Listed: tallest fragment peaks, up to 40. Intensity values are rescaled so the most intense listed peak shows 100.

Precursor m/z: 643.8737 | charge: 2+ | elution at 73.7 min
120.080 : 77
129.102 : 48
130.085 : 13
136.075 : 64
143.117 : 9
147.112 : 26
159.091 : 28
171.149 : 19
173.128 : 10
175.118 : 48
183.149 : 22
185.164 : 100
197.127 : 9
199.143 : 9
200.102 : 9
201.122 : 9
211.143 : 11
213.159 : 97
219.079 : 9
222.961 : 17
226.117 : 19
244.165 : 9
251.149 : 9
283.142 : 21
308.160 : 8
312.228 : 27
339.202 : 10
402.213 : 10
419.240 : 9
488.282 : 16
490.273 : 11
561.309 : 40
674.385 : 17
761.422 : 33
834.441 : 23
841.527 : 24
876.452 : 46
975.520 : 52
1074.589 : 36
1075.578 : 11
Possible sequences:
1) LVVVDSIAAPFR: 99%
Modified residues: none
Elemental formula: C60H99N15O16
Theoretical neutral mass: 1285.7394 Da
Mass error: -5.1 ppm
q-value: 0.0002
Residues the ladder does not order: L1-V2, S6-I7, P10-F11
Fragment ions:
120.080 : 77 "imm F"
129.102 : 48 "n/a"
130.085 : 13 "n/a"
136.075 : 64 "n/a"
143.117 : 9 "n/a"
147.112 : 26 "n/a"
159.091 : 28 "n/a"
171.149 : 19 "int(VV-CO)"
173.128 : 10 "int(SI-CO)"
175.118 : 48 "y1"
183.149 : 22 "n/a"
185.164 : 100 "a2"
197.127 : 9 "n/a"
199.143 : 9 "int(VV)"
200.102 : 9 "n/a"
201.122 : 9 "int(SI)"
211.143 : 11 "n/a"
213.159 : 97 "b2"
219.079 : 9 "n/a"
222.961 : 17 "n/a"
226.117 : 19 "n/a"
244.165 : 9 "n/a"
251.149 : 9 "n/a"
283.142 : 21 "n/a"
308.160 : 8 "n/a"
312.228 : 27 "b3"
339.202 : 10 "n/a"
402.213 : 10 "y3-NH3"
419.240 : 9 "y3"
488.282 : 16 "n/a"
490.273 : 11 "y4"
561.309 : 40 "y5"
674.385 : 17 "n/a"
761.422 : 33 "y7"
834.441 : 23 "n/a"
841.527 : 24 "n/a"
876.452 : 46 "y8"
975.520 : 52 "y9"
1074.589 : 36 "y10"
1075.578 : 11 "n/a"

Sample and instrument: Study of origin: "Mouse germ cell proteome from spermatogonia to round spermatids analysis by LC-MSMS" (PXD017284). Sample from Mus musculus. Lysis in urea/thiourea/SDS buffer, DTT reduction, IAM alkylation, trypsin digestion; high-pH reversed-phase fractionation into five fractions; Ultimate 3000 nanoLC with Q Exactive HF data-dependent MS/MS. Sample details: material: male germ cells; fraction: fraction 5. Protease for the digest: trypsin. The fragmentation method was HCD, and the measurements were made on Q Exactive HF.